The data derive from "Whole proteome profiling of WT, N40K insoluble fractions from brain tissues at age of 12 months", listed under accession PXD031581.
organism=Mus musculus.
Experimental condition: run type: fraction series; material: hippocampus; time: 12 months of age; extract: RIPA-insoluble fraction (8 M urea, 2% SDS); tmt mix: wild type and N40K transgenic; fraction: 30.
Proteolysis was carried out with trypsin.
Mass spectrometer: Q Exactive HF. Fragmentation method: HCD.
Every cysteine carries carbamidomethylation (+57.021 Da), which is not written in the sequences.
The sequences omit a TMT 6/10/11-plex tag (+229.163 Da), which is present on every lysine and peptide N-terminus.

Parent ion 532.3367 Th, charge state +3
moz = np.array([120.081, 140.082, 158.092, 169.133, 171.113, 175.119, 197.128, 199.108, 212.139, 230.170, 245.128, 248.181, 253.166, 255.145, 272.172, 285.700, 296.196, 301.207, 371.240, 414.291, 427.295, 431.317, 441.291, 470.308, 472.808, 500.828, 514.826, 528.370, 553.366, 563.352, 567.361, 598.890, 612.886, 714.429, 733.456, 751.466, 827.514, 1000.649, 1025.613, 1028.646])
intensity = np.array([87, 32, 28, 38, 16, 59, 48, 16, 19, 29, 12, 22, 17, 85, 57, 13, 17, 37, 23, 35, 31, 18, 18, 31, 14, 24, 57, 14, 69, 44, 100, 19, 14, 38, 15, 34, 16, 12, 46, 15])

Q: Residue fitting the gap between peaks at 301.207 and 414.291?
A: Difference 113.084, in line with leucine or isoleucine (L/I) (residue mass 113.084).

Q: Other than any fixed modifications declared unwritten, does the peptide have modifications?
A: Nope.

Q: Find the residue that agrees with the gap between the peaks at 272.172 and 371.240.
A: The residue mass of valine (V) is 99.068, which matches the gap of 99.068.

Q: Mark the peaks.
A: 175.119 -> y1+, 272.172 -> y2+, 371.240 -> y3+, 470.308 -> y4+, 567.361 -> y5+, 714.429 -> y6+, 827.514 -> y7+, 1025.613 -> y9+, 301.207 -> b1+, 414.291 -> b2+, 285.700 -> b3++, 441.291 -> b6++, 1028.646 -> b7+, 514.826 -> b7++, 563.352 -> b8++, 612.886 -> b9++, 158.092 -> y1-NH3+, 255.145 -> y2-NH3+, 553.366 -> b3-NH3+, 751.466 -> b5-NH3+, 1000.649 -> a7+, 169.133 -> int PV-CO, 171.113 -> int PT-CO, 197.128 -> int PV, 199.108 -> int PT, 245.128 -> int FP, 296.196 -> int PVV, 120.081 -> imm(F), 230.170 -> intact tag

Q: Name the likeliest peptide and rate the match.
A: ALRPTIFPVVPR (0.99)

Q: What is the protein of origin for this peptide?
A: Long-chain-fatty-acid--CoA ligase 6 (Acsl6, Q91WC3), residues 357 to 368.

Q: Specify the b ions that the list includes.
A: b1, b2, b3, b6, b7, b8 and b9.